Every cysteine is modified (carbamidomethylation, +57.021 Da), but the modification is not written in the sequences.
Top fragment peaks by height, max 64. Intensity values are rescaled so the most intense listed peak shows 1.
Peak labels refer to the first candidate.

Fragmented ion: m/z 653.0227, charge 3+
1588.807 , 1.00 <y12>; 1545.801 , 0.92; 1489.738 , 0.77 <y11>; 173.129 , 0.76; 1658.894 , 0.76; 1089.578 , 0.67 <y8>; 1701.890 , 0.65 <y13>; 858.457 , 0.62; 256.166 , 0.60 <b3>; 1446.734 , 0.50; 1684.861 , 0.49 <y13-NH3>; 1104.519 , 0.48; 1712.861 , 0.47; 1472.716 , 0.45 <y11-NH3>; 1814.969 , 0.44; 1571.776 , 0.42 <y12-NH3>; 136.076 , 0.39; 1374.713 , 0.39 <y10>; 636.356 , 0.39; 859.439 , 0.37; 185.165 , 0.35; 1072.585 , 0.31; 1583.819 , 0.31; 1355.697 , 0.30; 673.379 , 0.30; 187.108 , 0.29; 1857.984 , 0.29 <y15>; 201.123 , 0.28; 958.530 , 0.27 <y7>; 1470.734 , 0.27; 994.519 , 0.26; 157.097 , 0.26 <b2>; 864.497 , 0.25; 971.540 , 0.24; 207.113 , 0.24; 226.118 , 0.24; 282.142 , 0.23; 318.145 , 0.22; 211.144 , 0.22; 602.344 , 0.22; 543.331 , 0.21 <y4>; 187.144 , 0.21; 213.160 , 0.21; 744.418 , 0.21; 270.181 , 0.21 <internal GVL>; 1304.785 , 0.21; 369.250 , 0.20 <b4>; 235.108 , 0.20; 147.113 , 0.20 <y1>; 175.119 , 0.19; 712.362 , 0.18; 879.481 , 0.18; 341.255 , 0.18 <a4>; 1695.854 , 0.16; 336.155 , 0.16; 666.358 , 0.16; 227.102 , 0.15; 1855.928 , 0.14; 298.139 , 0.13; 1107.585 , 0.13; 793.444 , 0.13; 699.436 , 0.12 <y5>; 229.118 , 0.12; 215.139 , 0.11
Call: VGVLVDNK[Carbamyl]MQMRPWLK
Conf.: 80%
Close rivals: none found
Observed mass: 1956.046 Da

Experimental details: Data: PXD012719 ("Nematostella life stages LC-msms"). The sample comes from Nematostella vectensis. The digest was prepared with trypsin. Instrument = Q Exactive. Fragments with a clear isotope pattern were recalculated as singly charged ions.